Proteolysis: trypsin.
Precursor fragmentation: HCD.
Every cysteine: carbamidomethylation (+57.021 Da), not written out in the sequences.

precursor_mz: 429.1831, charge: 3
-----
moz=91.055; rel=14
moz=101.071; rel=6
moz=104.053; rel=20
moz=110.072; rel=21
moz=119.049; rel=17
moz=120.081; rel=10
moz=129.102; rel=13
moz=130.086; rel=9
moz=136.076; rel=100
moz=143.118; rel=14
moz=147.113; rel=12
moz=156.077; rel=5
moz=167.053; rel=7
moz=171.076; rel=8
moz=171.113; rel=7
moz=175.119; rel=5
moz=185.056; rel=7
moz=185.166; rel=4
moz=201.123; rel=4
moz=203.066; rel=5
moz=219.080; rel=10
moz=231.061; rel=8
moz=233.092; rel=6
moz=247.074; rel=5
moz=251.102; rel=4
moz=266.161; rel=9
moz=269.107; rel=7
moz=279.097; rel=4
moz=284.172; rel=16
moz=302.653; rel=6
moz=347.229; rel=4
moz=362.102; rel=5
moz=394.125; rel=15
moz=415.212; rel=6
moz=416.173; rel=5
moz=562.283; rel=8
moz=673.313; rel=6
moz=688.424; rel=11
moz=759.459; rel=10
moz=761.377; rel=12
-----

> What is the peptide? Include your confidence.
1) YDDMAQFMHK	99%

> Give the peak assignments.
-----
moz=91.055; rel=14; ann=?
moz=101.071; rel=6; ann=imm. Q
moz=104.053; rel=20; ann=imm. M
moz=110.072; rel=21; ann=imm. H
moz=119.049; rel=17; ann=?
moz=120.081; rel=10; ann=imm. F
moz=129.102; rel=13; ann=y1-H2O
moz=130.086; rel=9; ann=y1-NH3
moz=136.076; rel=100; ann=imm. Y
moz=143.118; rel=14; ann=?
moz=147.113; rel=12; ann=y1
moz=156.077; rel=5; ann=?
moz=167.053; rel=7; ann=?
moz=171.076; rel=8; ann=?
moz=171.113; rel=7; ann=?
moz=175.119; rel=5; ann=?
moz=185.056; rel=7; ann=?
moz=185.166; rel=4; ann=?
moz=201.123; rel=4; ann=?
moz=203.066; rel=5; ann=int. DD-CO
moz=219.080; rel=10; ann=int. DM-CO
moz=231.061; rel=8; ann=int. DD
moz=233.092; rel=6; ann=?
moz=247.074; rel=5; ann=int. DM
moz=251.102; rel=4; ann=a2
moz=266.161; rel=9; ann=y2-H2O
moz=269.107; rel=7; ann=int. MH
moz=279.097; rel=4; ann=b2
moz=284.172; rel=16; ann=y2
moz=302.653; rel=6; ann=?
moz=347.229; rel=4; ann=?
moz=362.102; rel=5; ann=int. DDM
moz=394.125; rel=15; ann=b3
moz=415.212; rel=6; ann=y3
moz=416.173; rel=5; ann=int. FMH
moz=562.283; rel=8; ann=y4
moz=673.313; rel=6; ann=y5-NH3
moz=688.424; rel=11; ann=?
moz=759.459; rel=10; ann=?
moz=761.377; rel=12; ann=y6
-----